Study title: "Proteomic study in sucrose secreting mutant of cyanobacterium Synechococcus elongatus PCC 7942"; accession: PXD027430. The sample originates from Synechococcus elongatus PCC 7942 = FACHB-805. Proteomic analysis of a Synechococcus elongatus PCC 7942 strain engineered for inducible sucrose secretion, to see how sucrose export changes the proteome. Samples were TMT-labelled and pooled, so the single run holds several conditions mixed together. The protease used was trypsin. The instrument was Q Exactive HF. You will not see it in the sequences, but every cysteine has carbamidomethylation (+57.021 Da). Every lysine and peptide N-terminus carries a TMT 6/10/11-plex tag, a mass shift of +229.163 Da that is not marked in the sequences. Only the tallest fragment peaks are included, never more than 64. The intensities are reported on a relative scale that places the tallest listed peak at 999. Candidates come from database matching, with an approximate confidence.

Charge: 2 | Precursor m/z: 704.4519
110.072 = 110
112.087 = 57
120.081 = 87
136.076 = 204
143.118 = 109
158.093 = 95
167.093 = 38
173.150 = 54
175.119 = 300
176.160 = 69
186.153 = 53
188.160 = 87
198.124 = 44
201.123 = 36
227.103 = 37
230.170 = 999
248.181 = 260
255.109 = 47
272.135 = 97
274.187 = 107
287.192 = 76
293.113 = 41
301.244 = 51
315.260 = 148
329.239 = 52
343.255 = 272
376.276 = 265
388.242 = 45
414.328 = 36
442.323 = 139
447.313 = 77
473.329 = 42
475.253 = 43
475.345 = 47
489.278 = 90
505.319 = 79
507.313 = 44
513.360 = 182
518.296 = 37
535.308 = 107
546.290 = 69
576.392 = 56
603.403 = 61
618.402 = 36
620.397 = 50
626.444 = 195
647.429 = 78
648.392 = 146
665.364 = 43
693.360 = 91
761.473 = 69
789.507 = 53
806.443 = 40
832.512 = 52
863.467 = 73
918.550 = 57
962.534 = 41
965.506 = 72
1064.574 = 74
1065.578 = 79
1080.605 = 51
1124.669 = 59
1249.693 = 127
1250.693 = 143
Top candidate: GTFLIATVK - almost certain, 99%
Chemical formula: C61[13C]8H116N12[15N]2O16
Precursor mass error: -0.7 ppm
Cleavages seen: 8 of 8
Stretches of unproven order: none
Peak assignments: 230.170 intact tag, 376.276 y1, 648.392 b4, 535.308 b3, 120.081 imm(F), 647.429 y4, 287.192 b1, 761.473 b5, 576.392 y3, 832.512 b6, 620.397 a4, 475.345 y2, 388.242 b2, 507.313 a3
Probable co-eluting peptide: GMGAFLGVAK, charge 2, m/z 704.92; its peaks: 447.313 y2, 475.253 b3, 546.290 b4, 603.403 y4, 693.360 b5, 806.443 b6, 863.467 b7, 962.534 b8